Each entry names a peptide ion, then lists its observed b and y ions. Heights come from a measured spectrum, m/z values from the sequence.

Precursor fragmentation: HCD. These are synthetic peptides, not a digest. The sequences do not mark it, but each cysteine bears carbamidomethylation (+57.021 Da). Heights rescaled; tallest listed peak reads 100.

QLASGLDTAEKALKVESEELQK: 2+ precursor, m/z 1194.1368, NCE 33
147.1128 53 y1
242.1499 100 b2
313.1870 16 b3
400.2191 24 b4
457.2405 27 b5
517.2980 12 y4
570.3246 15 b6
593.3091 9 b12^2
685.3515 32 b7
733.3727 27 y6

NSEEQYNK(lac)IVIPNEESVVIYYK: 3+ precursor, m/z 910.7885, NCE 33
147.1128 24 y1
202.0822 12 b2
310.1761 14 y2
331.1248 7 b3
343.1996 100 y5^2
460.1674 4 b4
473.2395 16 y3
533.2278 11 b8^2
586.3235 9 y4
588.2260 5 b5
670.8403 7 y11^2
744.3724 4 b12^2
751.2893 8 b6
865.3323 6 b7
871.4924 7 y7
1065.4484 20 b8
1129.5630 10 b19^2
1129.5775 10 y9
1178.5323 7 b9
1243.6205 8 y10
1340.6732 26 y11
1453.7573 4 y12
1552.8257 4 y13

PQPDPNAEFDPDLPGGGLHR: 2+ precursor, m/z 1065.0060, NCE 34
175.1190 21 y1
226.1186 43 b2
312.1779 3 y2
438.1983 6 b4
693.3791 37 y7
806.4631 51 y8
846.4105 6 y16^2
921.4901 4 y9
952.4503 7 y18^2
1018.5428 100 y10
1133.5698 13 y11
1280.6382 13 y12
1409.6808 9 y13
1480.7179 5 y14
1691.8136 15 y16
1903.8933 3 y18

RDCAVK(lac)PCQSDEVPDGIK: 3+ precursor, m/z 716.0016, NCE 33
147.1128 18 y1
159.1128 1 y3^2
260.1969 6 y2
265.1526 2 y5^2
272.1353 4 b2
317.2183 21 y3
432.2453 2 y4
529.2980 100 y5
628.3665 13 y6
757.4091 15 y7
872.4360 17 y8
959.4680 39 y9
1087.5266 16 y10

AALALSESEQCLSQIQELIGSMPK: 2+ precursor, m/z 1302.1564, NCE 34
143.0815 7 b2
147.1128 14 y1
244.1656 100 y2
256.1656 88 b3
327.2027 61 b4
375.2061 19 y3
440.2867 11 b5
462.2381 8 y4
519.2595 56 y5
632.3436 20 y6
745.4277 14 y7
874.4703 13 y8
1002.5289 20 y9
1115.6129 11 y10
1243.6715 6 y11
1330.7035 11 y12

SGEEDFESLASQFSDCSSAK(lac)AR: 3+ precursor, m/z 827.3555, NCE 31
145.0608 30 b2
175.1190 83 y1
246.1561 57 y2
274.1034 39 b3
346.1903 3 y6^2
403.1460 21 b4
446.2722 38 y3
483.7191 14 y8^2
517.3093 61 y4
518.1729 29 b5
604.3413 60 y5
665.2413 10 b6
691.3734 100 y6
794.2839 23 b7
851.4040 1 y7
881.3159 18 b8
981.9467 4 y17^2
994.4000 10 b9
1065.4371 9 b10
1117.9552 11 b20^2
1486.6591 4 y13